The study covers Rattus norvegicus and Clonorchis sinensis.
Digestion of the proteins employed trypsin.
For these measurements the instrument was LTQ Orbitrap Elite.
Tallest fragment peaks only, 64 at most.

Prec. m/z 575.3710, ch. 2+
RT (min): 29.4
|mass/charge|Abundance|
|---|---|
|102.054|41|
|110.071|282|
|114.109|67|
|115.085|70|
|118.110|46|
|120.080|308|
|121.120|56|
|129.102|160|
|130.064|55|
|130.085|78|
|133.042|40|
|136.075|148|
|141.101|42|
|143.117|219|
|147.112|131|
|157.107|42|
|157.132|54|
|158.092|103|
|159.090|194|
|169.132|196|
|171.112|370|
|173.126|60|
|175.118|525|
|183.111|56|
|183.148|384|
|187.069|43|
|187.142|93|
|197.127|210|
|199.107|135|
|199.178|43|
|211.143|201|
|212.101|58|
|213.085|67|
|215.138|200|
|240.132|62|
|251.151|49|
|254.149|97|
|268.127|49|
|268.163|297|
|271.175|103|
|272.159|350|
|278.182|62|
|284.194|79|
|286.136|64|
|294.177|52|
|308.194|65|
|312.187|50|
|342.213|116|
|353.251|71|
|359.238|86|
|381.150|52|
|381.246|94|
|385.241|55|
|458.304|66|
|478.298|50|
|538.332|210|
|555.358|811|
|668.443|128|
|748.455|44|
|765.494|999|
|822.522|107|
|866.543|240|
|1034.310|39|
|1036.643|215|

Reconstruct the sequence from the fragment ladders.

Neutral mass 1148.727 Da (precursor m/z 575.3710, 2+).

y series, read from the C-terminus, starting from water plus a proton (19.018):
y1 175.118: +156.100 = R
y3 359.238: +184.120 = possibly A + L/I (order not shown)
y4 458.304: +99.066 = V
y5 555.358: +97.054 = P
y6 668.443: +113.085 = L/I
y7 765.494: +97.051 = P
y8 866.543: +101.049 = T
y10 1036.643: +170.100 = possibly A + V, or G + L/I (order not shown)
From: last y ion; to: whole peptide (MH+); difference: 113.09 = L/I

Start at 1.007 (a proton) and follow the b series from the N-terminus:
b2 171.112: +170.105 = possibly A + V, or G + L/I (order not shown)
b3 284.194: +113.082 = L/I
b4 385.241: +101.047 = T

b 171.112 plus y 1036.643 differs from the neutral mass plus two protons by 57.01 = G

That gives LGLTPLPV<gap 184.120>R; these steps do not settle the rest. L is written for L/I.

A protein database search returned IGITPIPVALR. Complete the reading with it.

AL accounts for the 184.120 gap (calc. 184.121).
Total: 1148.728 Da calculated, 1148.727 Da from the precursor.

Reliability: 0.99
Peak labels: a2 = 143.117 | y1-18 = 157.107 | y1-17 = 158.092 | PV-28 internal = 169.132 | b2 = 171.112 | y1 = 175.118 | PI-28 internal = 183.148 | IT-28 internal = 187.142 | PV internal = 197.127 | TP internal = 199.107 | PI internal = 211.143 | IT internal = 215.138 | GIT-18 internal = 254.149 | PVA internal = 268.163 | y2-17 = 271.175 | GIT internal = 272.159 | y5^2+ = 278.182 | b3 = 284.194 | ITP-18 internal = 294.177 | PIP internal = 308.194 | ITP internal = 312.187 | y3-17 = 342.213 | y3 = 359.238 | IPVA internal = 381.246 | b4 = 385.241 | y4 = 458.304 | PIPVA internal = 478.298 | y5-17 = 538.332 | y5 = 555.358 | y6 = 668.443 | y7 = 765.494 | y8 = 866.543 | y10 = 1036.643